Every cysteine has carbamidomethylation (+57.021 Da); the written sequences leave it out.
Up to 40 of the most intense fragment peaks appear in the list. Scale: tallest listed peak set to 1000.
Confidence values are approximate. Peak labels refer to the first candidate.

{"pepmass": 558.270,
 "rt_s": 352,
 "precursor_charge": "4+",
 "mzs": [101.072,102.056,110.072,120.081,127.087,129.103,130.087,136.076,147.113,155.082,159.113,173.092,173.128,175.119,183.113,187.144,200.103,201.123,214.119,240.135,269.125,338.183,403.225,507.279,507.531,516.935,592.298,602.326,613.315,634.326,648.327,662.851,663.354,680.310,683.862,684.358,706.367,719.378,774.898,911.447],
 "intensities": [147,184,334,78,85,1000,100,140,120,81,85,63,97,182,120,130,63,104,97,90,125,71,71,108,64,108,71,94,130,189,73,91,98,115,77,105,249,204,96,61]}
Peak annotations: 175.119 [y1+ +R], 602.326 [y6+], 911.447 [y9+ +PPD], 613.315 [y12++ +TGR], 662.851 [y13++ +V], 706.367 [y14++ +S], 774.898 [y15++ +H], 516.935 [y15+++], 592.298 [y17+++ +PE], 102.056 [a1+], 269.125 [int. PGN], 110.072 [imm(H)], 663.354 [y13++ isotope]
Candidate sequences:
1. EGPGNPEHSVTGRPPDTAASPR as its M+1 isotope, probability 45%
2. EGPGN[Deamidated]PEHSVTGRPPDTAASPR, probability 40%
The extra dalton could be deamidation or an isotope peak.
From protein: Pyrin (MEFV, O15553)
Species: Homo sapiens
Observed mass: 2229.051 Da (M+1 peak)

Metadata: Species: Homo sapiens. Proteolytic enzyme: trypsin. Peptide fragmentation: HCD.